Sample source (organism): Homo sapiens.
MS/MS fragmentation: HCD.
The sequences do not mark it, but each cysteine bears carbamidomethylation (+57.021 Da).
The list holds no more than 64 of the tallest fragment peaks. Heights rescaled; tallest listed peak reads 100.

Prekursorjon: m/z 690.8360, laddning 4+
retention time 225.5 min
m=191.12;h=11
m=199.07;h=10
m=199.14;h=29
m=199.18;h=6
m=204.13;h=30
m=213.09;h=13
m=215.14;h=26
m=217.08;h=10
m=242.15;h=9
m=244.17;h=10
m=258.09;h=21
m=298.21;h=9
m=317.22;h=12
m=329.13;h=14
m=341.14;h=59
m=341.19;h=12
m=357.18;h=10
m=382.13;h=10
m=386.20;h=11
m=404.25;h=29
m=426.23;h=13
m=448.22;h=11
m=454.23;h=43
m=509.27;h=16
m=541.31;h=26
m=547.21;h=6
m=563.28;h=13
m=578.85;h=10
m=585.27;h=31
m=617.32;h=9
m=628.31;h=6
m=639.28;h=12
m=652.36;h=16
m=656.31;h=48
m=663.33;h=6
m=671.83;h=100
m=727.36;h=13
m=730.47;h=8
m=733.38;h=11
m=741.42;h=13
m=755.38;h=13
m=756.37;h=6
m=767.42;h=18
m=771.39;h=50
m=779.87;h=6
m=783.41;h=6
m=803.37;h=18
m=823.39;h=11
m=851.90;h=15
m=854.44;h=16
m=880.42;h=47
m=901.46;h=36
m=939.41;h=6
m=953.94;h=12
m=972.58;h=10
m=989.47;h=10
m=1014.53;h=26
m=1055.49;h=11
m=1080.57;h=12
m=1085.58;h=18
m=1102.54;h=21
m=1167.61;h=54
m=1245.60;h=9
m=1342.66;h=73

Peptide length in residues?
The peptide has 26 residues.

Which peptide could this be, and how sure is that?
* VVPDQLMAFGGSSEPCALCSLHSIGK [almost certain, 99%]

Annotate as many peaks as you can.
y2 (204.13); y3 (317.22); y4 (404.25); y5 (541.31); y7 (741.42); y8 (901.46); y9 (1014.53); y10 (1085.58); y11 (1245.60); y12 (1342.66); y12(2+) (671.83); y12(3+) (448.22); y14(2+) (779.87); y15(2+) (823.39); y16(2+) (851.90); y17(2+) (880.42); y18(2+) (953.94); y19(2+) (989.47); b2 (199.14); b6 (652.36); b7 (783.41); b8 (854.44); SE-H2O internal (199.07); PD internal (213.09); SE internal (217.08); QL internal (242.15); PC internal (258.09); PCA internal (329.13); PDQ internal (341.14); DQL internal (357.18); PDQL internal (454.23); PDQLM internal (585.27); PDQLMA internal (656.31)

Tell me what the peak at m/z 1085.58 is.
m/z 1085.58 = y10; the last 10 residues (ALCSLHSIGK), charge 1+.

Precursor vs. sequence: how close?
theoretical_mz=690.8343; error=+2.5 ppm.